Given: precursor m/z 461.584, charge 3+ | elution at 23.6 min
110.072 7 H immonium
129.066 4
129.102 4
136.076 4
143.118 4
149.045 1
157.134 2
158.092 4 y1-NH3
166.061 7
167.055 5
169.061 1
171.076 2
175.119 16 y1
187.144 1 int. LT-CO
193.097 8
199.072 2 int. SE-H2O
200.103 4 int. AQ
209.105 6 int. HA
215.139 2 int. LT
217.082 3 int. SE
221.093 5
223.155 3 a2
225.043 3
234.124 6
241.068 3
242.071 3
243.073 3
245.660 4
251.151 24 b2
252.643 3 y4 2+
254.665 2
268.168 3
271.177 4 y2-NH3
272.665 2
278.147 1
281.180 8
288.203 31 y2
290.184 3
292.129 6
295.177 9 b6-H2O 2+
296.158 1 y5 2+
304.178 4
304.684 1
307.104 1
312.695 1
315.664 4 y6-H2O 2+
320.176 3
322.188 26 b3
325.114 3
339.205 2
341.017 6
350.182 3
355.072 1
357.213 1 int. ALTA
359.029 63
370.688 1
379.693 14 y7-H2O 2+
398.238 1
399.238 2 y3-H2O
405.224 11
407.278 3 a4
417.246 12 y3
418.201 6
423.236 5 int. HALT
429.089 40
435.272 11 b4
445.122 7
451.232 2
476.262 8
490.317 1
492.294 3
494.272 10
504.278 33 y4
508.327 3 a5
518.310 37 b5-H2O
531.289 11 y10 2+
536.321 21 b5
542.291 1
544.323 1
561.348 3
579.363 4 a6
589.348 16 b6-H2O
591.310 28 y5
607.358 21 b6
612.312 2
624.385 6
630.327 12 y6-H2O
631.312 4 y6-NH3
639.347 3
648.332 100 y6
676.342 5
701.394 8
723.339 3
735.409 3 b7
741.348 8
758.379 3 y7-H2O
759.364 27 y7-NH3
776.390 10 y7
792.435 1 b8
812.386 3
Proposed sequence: IHALTAQGSSELR, 99%
Mods: none
Matched intensity: 62%
Backbone bonds with an ion: 11 of 12
Protein match: Ficolin-1 (FCN1, O00602)
Protein's organism: Homo sapiens
Neutral mass: 1381.730 Da

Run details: The sample comes from Homo sapiens. Fragmentation type: HCD.